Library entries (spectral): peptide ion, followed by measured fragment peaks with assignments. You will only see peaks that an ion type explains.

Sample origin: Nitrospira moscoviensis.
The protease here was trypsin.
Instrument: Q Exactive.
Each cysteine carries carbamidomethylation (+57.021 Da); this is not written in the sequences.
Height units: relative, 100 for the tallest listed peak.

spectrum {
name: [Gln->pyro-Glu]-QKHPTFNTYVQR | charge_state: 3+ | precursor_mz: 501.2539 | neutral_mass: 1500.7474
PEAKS
(110.0708; 91) imm H;
(120.0804; 90) imm F;
(136.0749; 68) imm Y;
(175.1180; 88) y(1);
(240.1327; 20) b(2);
(286.1488; 19) y(2)-NH3;
(303.1759; 61) y(2);
(359.1780; 19) b(3)-H2O;
(402.2431; 100) y(3);
(565.3069; 58) y(4);
(666.3522; 38) y(5)
}
P(correct): 0.99

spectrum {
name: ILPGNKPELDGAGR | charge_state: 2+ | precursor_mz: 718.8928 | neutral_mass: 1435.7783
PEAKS
(155.0808; 12) int PG;
(175.1184; 4) y(1);
(199.1795; 30) a(2);
(243.1444; 10) int NK;
(269.1232; 26) int PGN;
(360.1971; 42) y(4);
(397.2164; 31) int PGNK;
(471.7557; 4) y(9)++;
(475.2211; 7) y(5);
(557.2793; 8) y(11)++;
(588.2982; 8) y(6);
(597.2917; 11) y(12)-NH3++;
(605.8102; 74) y(12)++;
(814.3994; 100) y(8);
(942.4877; 10) y(9);
(1113.5681; 7) y(11);
(1210.6078; 22) y(12)
}
P(correct): 0.99

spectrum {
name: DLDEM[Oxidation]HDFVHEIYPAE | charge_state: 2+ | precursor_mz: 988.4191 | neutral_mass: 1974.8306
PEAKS
(141.1014; 26) int PA-CO;
(169.0964; 58) int PA;
(201.1227; 15) a(2);
(219.0962; 20) y(2);
(233.1279; 8) int YP-CO;
(261.1230; 9) int YP;
(267.1065; 7) int HE;
(298.1390; 7) y(3)-H2O;
(316.1491; 100) y(3);
(479.2116; 31) y(4);
(628.2553; 36) b(10)++;
(692.7758; 48) b(11)++;
(749.3245; 6) b(12)++;
(872.3002; 8) b(7);
(955.3720; 7) b(8)-CH4SO;
(1019.3719; 13) b(8);
(1054.4443; 17) b(9)-CH4SO;
(1118.4392; 23) b(9);
(1191.5076; 8) b(10)-CH4SO;
(1255.4912; 7) b(10);
(1320.5458; 13) b(11)-CH4SO;
(1384.5459; 18) b(11);
(1433.6316; 9) b(12)-CH4SO
}
P(correct): 0.99